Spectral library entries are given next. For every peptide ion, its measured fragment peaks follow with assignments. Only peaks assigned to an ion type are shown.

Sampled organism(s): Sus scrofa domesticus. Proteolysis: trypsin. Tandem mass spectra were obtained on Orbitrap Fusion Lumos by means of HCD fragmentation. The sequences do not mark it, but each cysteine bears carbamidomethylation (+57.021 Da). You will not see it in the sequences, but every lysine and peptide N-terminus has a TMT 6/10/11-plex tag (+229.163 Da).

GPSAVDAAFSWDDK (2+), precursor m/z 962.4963
120.081	5	Imm-F
159.091	5	Imm-W
230.170	100	cleaved tag
259.196	3	a1
287.191	11	b1
376.276	28	y1
443.282	5	a3
471.276	10	b3
491.303	8	y2
514.318	12	a4
542.313	16	b4
641.381	4	b5
756.408	28	b6
827.445	9	b7
862.418	3	y5-NH3
870.486	4	a8
879.438	3	y5
898.482	7	b8
1026.506	3	y6
1045.552	3	b9
Certainty: 99%

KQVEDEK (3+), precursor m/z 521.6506
230.170	100	cleaved tag
294.217	12	b1(2+)
358.246	15	b2(2+)
376.275	88	y1
407.781	8	b3(2+)
472.301	11	b4(2+)
505.317	32	y2
529.815	33	b5(2+)
587.429	7	b1
620.344	11	y3
749.385	17	y4
848.453	8	y5
976.512	9	y6
1058.618	7	b5
Certainty: 99%

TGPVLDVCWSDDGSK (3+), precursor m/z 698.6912
133.043	8	Imm-C(cam)
159.091	46	Imm-W
201.123	3	int LD-CO
229.118	8	int LD
230.170	55	cleaved tag
303.223	2	a1
319.122	9	int CW-CO
331.218	8	b1
347.117	3	int CW
376.276	36	y1
388.239	19	b2
463.308	11	y2
485.292	3	b3
520.329	40	y3
556.365	21	a4
584.360	45	b4
617.344	2	y4-H2O
635.355	19	y4
732.371	3	y5-H2O
750.382	14	y5
812.470	100	b6
819.404	5	y6-H2O
837.413	25	y6
883.544	4	a7
911.538	13	b7
1005.484	3	y7-H2O
1023.492	7	y7
1043.573	6	a8
1071.567	9	b8
Certainty: 99%

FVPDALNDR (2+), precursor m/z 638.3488
120.081	7	Imm-F
158.092	6	y1-NH3
175.119	39	y1
230.170	100	cleaved tag
273.119	4	y2-NH3
284.124	10	int PDA
290.146	3	y2
349.244	14	a1
377.239	31	b1
387.162	6	y3-NH3
397.208	4	int PDAL
448.312	8	a2
476.307	20	b2
588.309	35	y5
626.277	3	int PDALND
688.386	22	b4
759.423	9	b5
783.361	4	y7-NH3
800.388	13	y7
899.456	5	y8
Certainty: 99%